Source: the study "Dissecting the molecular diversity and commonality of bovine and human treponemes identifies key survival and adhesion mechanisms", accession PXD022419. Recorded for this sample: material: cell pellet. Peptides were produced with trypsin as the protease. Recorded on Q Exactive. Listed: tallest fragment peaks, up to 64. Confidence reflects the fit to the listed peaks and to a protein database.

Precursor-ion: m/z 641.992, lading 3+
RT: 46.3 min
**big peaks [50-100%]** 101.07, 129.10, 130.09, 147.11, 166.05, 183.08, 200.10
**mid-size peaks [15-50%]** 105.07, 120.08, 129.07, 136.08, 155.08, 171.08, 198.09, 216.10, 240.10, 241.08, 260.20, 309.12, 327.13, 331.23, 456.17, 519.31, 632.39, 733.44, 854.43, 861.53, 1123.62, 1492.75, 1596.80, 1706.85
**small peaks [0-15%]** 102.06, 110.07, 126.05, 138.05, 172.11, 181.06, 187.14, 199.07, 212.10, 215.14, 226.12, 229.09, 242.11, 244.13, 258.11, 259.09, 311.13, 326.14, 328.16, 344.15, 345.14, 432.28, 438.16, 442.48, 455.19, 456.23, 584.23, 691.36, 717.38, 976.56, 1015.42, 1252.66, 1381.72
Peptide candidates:
1) AQQSQEEFDKTLSTAIK, probability 99%
Elemental formula: C82H134N22O31
Matched intensity: 77%
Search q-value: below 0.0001
Protein: Fructose-bisphosphate aldolase class 1 (fda, A0AA87NQC8)
Location: 271-287
Assigned peaks: 101.07: imm. Q | 102.06: imm. E | 120.08: imm. F | 129.10: y1-H2O+ | 130.09: y1-NH3+ | 147.11: y1+ | 172.11: a2+ | 183.08: b2-NH3+ | 187.14: int(TL-CO) | 198.09: int(QS-H2O) | 200.10: b2+ | 215.14: int(TL) | 216.10: int(QS) | 240.10: int(QE-H2O) | 241.08: int(EE-H2O) | 244.13: int(DK) | 258.11: int(QE) | 259.09: int(EE) | 260.20: y2+ | 311.13: b3-NH3+ | 326.14: int(QQS-H2O) | 327.13: int(SQE-H2O) | 328.16: b3+ | 331.23: y3+ | 344.15: int(QQS) | 345.14: int(SQE) | 432.28: y4+ | 519.31: y5+ | 632.39: y6+ | 691.36: y12++ | 733.44: y7+ | 854.43: y15-NH3++ | 861.53: y8+ | 976.56: y9+ | 1123.62: y10+ | 1252.66: y11+ | 1381.72: y12+ | 1492.75: y13-NH3+ | 1596.80: y14+ | 1706.85: y15-H2O+